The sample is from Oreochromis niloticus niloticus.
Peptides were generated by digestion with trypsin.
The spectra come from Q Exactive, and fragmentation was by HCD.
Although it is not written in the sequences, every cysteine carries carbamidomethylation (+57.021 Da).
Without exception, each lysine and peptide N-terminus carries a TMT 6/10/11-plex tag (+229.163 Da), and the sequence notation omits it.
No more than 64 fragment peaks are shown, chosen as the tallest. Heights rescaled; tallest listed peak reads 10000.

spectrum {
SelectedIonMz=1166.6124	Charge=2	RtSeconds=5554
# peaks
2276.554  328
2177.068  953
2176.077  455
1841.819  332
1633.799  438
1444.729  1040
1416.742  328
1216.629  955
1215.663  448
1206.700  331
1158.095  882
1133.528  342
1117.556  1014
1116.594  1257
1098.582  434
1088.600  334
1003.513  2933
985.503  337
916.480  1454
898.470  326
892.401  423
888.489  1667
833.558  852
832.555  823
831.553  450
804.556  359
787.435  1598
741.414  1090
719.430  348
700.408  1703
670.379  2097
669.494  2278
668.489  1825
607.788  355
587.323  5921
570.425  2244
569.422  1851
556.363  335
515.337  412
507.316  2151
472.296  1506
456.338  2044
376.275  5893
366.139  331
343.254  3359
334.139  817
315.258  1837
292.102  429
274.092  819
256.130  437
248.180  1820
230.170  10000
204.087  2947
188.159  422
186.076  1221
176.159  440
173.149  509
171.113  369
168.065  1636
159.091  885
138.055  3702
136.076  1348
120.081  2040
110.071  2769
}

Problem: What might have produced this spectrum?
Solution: LEDLSESIVNDFAYMK
Est. probability: 0.99
Other possibilities: none

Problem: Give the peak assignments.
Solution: 376.275 y1+ +K, 507.316 y2+ +M, 670.379 y3+ +Y, 741.414 y4+ +A, 888.489 y5+ +F, 1117.556 y7+ +ND, 1216.629 y8+ +V, 1416.742 y10+ +SI, 343.254 b1+ +L, 472.296 b2+ +E, 587.323 b3+ +D, 700.408 b4+ +L, 787.435 b5+ +S, 916.480 b6+ +E, 1003.513 b7+ +S, 1116.594 b8+ +I, 1215.663 b9+ +V, 1444.729 b11+ +ND, 898.470 b6-H2O+, 985.503 b7-H2O+, 1098.582 b8-H2O+, 315.258 a1+, 1088.600 a8+, 1158.095 precursor-NH3++, 334.139 DFA internal, 120.081 immonium F, 136.076 immonium Y, 230.170 whole tag